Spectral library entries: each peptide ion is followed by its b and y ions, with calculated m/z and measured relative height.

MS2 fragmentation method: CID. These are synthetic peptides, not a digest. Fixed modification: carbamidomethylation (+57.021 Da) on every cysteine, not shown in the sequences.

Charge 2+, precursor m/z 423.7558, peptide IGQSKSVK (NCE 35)
BEGIN PEAKS
Peak: 147.113 / 11 = y1
Peak: 171.113 / 8 = b2
Peak: 246.181 / 3 = y2
Peak: 299.171 / 7 = b3
Peak: 333.213 / 13 = y3
Peak: 338.703 / 20 = y6++
Peak: 350.703 / 2 = b7++
Peak: 367.214 / 100 = y7++
Peak: 386.203 / 4 = b4
Peak: 461.308 / 8 = y4
Peak: 514.298 / 7 = b5
Peak: 548.340 / 37 = y5
Peak: 601.330 / 3 = b6
Peak: 676.399 / 21 = y6
Peak: 700.399 / 24 = b7
Peak: 733.420 / 46 = y7
END PEAKS

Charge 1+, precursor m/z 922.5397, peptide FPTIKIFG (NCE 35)
BEGIN PEAKS
Peak: 346.176 / 3 = b3
Peak: 459.260 / 12 = b4
Peak: 464.287 / 12 = y4
Peak: 577.371 / 6 = y5
Peak: 587.355 / 33 = b5
Peak: 678.419 / 5 = y6
Peak: 700.439 / 100 = b6
Peak: 775.471 / 3 = y7
Peak: 847.508 / 89 = b7
END PEAKS

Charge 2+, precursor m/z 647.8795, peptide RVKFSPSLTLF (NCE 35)
BEGIN PEAKS
Peak: 256.177 / 4 = b2
Peak: 279.170 / 7 = y2
Peak: 380.218 / 2 = y3
Peak: 384.272 / 6 = b3
Peak: 458.274 / 10 = b8++
Peak: 493.302 / 2 = y4
Peak: 508.798 / 27 = b9++
Peak: 520.295 / 3 = y9++
Peak: 531.340 / 10 = b4
Peak: 565.340 / 100 = b10++
Peak: 618.372 / 16 = b5
Peak: 677.387 / 7 = y6
Peak: 715.425 / 2 = b6
Peak: 764.419 / 3 = y7
Peak: 802.457 / 4 = b7
Peak: 911.487 / 1 = y8
Peak: 915.541 / 22 = b8
Peak: 1016.589 / 12 = b9
Peak: 1129.673 / 1 = b10
END PEAKS

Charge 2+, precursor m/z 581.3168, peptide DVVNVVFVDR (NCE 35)
BEGIN PEAKS
Peak: 175.119 / 6 = y1
Peak: 215.103 / 14 = b2
Peak: 290.146 / 17 = y2
Peak: 314.171 / 16 = b3
Peak: 389.214 / 22 = y3
Peak: 424.735 / 2 = y7++
Peak: 428.214 / 11 = b4
Peak: 474.269 / 22 = y8++
Peak: 523.803 / 4 = y9++
Peak: 527.282 / 51 = b5
Peak: 536.283 / 78 = y4
Peak: 626.351 / 37 = b6
Peak: 635.351 / 100 = y5
Peak: 734.420 / 23 = y6
Peak: 773.419 / 12 = b7
Peak: 848.462 / 50 = y7
Peak: 872.488 / 13 = b8
Peak: 947.531 / 24 = y8
Peak: 987.515 / 5 = b9
END PEAKS

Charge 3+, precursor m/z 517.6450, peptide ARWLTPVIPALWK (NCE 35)
BEGIN PEAKS
Peak: 307.687 / 32 = y5++
Peak: 314.682 / 16 = b5++
Peak: 333.192 / 2 = y2
Peak: 363.208 / 7 = b6++
Peak: 364.229 / 11 = y6++
Peak: 412.742 / 21 = b7++
Peak: 414.225 / 4 = b3
Peak: 446.276 / 3 = y3
Peak: 462.289 / 100 = y8++
Peak: 469.285 / 80 = b8++
Peak: 527.309 / 3 = b4
Peak: 614.366 / 57 = y5
Peak: 628.357 / 43 = b5
Peak: 702.911 / 1 = b12++
Peak: 727.450 / 14 = y6
Peak: 824.478 / 10 = b7
Peak: 826.519 / 5 = y7
Peak: 923.571 / 9 = y8
Peak: 937.562 / 10 = b8
END PEAKS

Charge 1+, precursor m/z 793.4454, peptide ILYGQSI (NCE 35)
BEGIN PEAKS
Peak: 347.193 / 8 = y3
Peak: 390.239 / 8 = b3
Peak: 404.214 / 7 = y4
Peak: 447.260 / 5 = b4
Peak: 567.277 / 100 = y5
Peak: 575.319 / 69 = b5
Peak: 662.351 / 56 = b6
Peak: 680.361 / 11 = y6
END PEAKS

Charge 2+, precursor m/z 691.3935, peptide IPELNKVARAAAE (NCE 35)
BEGIN PEAKS
Peak: 211.144 / 2 = b2
Peak: 340.187 / 10 = b3
Peak: 453.271 / 3 = b4
Peak: 511.311 / 4 = b9++
Peak: 517.273 / 10 = y5
Peak: 521.804 / 8 = y10++
Peak: 546.830 / 7 = b10++
Peak: 567.314 / 4 = b5
Peak: 582.348 / 34 = b11++
Peak: 586.325 / 8 = y11++
Peak: 588.310 / 21 = y6
Peak: 617.867 / 38 = b12++
Peak: 634.852 / 100 = y12++
Peak: 687.378 / 1 = y7
Peak: 794.477 / 3 = b7
Peak: 815.473 / 13 = y8
Peak: 865.514 / 4 = b8
Peak: 929.516 / 21 = y9
Peak: 1021.615 / 2 = b9
Peak: 1042.600 / 12 = y10
Peak: 1163.690 / 1 = b11
Peak: 1171.643 / 8 = y11
Peak: 1268.696 / 2 = y12
END PEAKS

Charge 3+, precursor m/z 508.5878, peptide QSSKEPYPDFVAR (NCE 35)
BEGIN PEAKS
Peak: 216.098 / 1 = b2
Peak: 246.156 / 4 = y2
Peak: 345.224 / 6 = y3
Peak: 352.690 / 100 = y6++
Peak: 410.695 / 10 = b7++
Peak: 434.222 / 2 = y7++
Peak: 459.222 / 2 = b8++
Peak: 482.748 / 8 = y8++
Peak: 492.293 / 16 = y4
Peak: 547.269 / 2 = y9++
Peak: 607.320 / 12 = y5
Peak: 611.317 / 1 = y10++
Peak: 654.833 / 12 = y11++
Peak: 675.322 / 1 = b12++
Peak: 698.349 / 5 = y12++
Peak: 704.373 / 62 = y6
Peak: 820.384 / 8 = b7
END PEAKS

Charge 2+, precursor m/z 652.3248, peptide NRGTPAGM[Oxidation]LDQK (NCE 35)
BEGIN PEAKS
Peak: 271.151 / 3 = b2
Peak: 275.171 / 31 = y2
Peak: 390.198 / 7 = y3
Peak: 401.187 / 3 = b8++
Peak: 429.220 / 17 = b4
Peak: 503.282 / 3 = y4
Peak: 515.243 / 3 = b10++
Peak: 579.272 / 7 = b11++
Peak: 595.303 / 3 = y11++
Peak: 597.310 / 14 = b6
Peak: 707.339 / 3 = y6
Peak: 801.367 / 7 = b8
Peak: 875.429 / 17 = y8
Peak: 914.451 / 10 = b9
Peak: 1029.478 / 100 = b10
Peak: 1033.498 / 7 = y10
Peak: 1157.537 / 10 = b11
END PEAKS

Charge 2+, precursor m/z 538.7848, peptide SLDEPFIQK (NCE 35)
BEGIN PEAKS
Peak: 201.123 / 24 = b2
Peak: 275.171 / 8 = y2
Peak: 316.150 / 15 = b3
Peak: 316.692 / 4 = y5++
Peak: 381.213 / 2 = y6++
Peak: 388.255 / 5 = y3
Peak: 438.727 / 7 = y7++
Peak: 445.193 / 23 = b4
Peak: 495.269 / 4 = y8++
Peak: 632.377 / 50 = y5
Peak: 689.314 / 3 = b6
Peak: 761.419 / 22 = y6
Peak: 802.398 / 9 = b7
Peak: 876.446 / 100 = y7
Peak: 930.457 / 13 = b8
END PEAKS

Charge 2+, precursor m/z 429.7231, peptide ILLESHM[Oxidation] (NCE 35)
BEGIN PEAKS
Peak: 227.175 / 37 = b2
Peak: 316.639 / 5 = y5++
Peak: 340.259 / 6 = b3
Peak: 373.181 / 5 = y6++
Peak: 390.144 / 7 = y3
Peak: 469.302 / 3 = b4
Peak: 519.187 / 16 = y4
Peak: 632.271 / 100 = y5
Peak: 693.393 / 2 = b6
Peak: 745.355 / 5 = y6
END PEAKS

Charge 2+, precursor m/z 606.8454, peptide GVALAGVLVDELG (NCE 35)
BEGIN PEAKS
Peak: 189.123 / 2 = y2
Peak: 228.134 / 3 = b3
Peak: 318.166 / 2 = y3
Peak: 341.218 / 6 = b4
Peak: 412.255 / 8 = b5
Peak: 433.193 / 15 = y4
Peak: 469.277 / 2 = b6
Peak: 532.261 / 11 = y5
Peak: 568.345 / 89 = b7
Peak: 645.345 / 100 = y6
Peak: 681.429 / 12 = b8
Peak: 744.414 / 3 = y7
Peak: 780.498 / 31 = b9
Peak: 801.435 / 13 = y8
Peak: 872.472 / 14 = y9
Peak: 895.525 / 3 = b10
Peak: 985.556 / 2 = y10
Peak: 1024.567 / 18 = b11
Peak: 1056.594 / 2 = y11
END PEAKS

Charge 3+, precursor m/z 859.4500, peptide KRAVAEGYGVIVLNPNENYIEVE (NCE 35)
BEGIN PEAKS
Peak: 247.129 / 2 = y2
Peak: 376.171 / 2 = y3
Peak: 438.240 / 2 = b8++
Peak: 455.309 / 2 = b4
Peak: 466.751 / 1 = b9++
Peak: 489.255 / 2 = y4
Peak: 516.285 / 10 = b10++
Peak: 526.346 / 3 = b5
Peak: 572.827 / 13 = b11++
Peak: 622.362 / 13 = b12++
Peak: 652.319 / 4 = y5
Peak: 655.389 / 2 = b6
Peak: 678.904 / 46 = b13++
Peak: 712.410 / 4 = b7
Peak: 735.925 / 42 = b14++
Peak: 766.362 / 6 = y6
Peak: 784.451 / 7 = b15++
Peak: 841.473 / 37 = b16++
Peak: 895.404 / 2 = y7
Peak: 905.994 / 2 = b17++
Peak: 932.495 / 2 = b9
Peak: 963.016 / 5 = b18++
Peak: 1009.447 / 2 = y8
Peak: 1031.563 / 3 = b10
Peak: 1044.547 / 25 = b19++
Peak: 1101.089 / 42 = b20++
Peak: 1106.500 / 18 = y9
Peak: 1144.647 / 2 = b11
Peak: 1165.611 / 100 = b21++
Peak: 1215.145 / 34 = b22++
Peak: 1220.543 / 12 = y10
Peak: 1224.624 / 1 = y22++
Peak: 1333.627 / 4 = y11
Peak: 1356.800 / 1 = b13
Peak: 1432.695 / 5 = y12
Peak: 1545.780 / 2 = y13
END PEAKS